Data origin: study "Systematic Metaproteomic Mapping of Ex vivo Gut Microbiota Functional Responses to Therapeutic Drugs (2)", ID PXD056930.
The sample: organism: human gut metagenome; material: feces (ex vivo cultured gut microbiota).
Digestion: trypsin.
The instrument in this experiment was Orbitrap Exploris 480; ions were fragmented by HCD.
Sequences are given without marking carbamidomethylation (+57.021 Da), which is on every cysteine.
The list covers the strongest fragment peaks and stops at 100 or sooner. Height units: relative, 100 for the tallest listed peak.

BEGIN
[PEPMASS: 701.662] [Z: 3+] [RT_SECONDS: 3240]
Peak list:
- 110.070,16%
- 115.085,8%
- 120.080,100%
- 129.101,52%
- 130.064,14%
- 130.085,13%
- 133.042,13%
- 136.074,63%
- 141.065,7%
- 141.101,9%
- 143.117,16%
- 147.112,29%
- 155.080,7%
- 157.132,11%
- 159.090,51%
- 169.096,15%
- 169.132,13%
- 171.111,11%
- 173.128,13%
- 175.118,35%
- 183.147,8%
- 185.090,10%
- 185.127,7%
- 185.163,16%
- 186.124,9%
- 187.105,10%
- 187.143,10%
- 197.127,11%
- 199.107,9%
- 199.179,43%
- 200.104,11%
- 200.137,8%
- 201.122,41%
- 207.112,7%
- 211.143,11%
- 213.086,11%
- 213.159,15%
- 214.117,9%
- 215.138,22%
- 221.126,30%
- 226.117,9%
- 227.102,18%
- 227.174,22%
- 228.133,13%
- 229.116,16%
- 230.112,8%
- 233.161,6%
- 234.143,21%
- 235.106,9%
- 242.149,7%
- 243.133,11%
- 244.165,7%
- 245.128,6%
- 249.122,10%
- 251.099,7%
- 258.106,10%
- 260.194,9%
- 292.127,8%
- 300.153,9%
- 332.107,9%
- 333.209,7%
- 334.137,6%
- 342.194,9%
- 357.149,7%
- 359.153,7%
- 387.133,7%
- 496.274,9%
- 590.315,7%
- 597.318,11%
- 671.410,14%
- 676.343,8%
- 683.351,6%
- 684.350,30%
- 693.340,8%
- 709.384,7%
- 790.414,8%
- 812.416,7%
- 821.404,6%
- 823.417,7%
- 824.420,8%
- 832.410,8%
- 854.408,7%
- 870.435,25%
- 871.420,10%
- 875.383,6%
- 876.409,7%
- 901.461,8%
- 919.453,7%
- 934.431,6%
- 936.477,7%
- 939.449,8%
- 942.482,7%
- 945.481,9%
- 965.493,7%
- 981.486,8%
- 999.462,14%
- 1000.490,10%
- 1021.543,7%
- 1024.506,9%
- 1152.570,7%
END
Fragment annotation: [(147.11, "y1 +K"), (234.14, "y2 +S"), (333.21, "y3 +V"), (496.27, "y4 +Y"), (597.32, "y5 +T"), (684.35, "y6 +S"), (870.44, "y7 +W"), (999.46, "y8 +E"), (227.17, "b2 +LI"), (342.19, "b3 +D"), (875.38, "b7"), (129.10, "y1-H2O"), (130.09, "y1-NH3"), (199.18, "a2"), (359.15, "internal TQE"), (387.13, "internal PEC"), (120.08, "Imm-F"), (133.04, "Imm-C(cam)"), (136.07, "Imm-Y"), (159.09, "Imm-W")]
Best match: LIDPECFTQEWSTYVSK (confident)
PTMs: only the fixed ones | Chemical formula: C95H139N21O31S | Matched intensity: 39% | Bond coverage: 11 of 16 | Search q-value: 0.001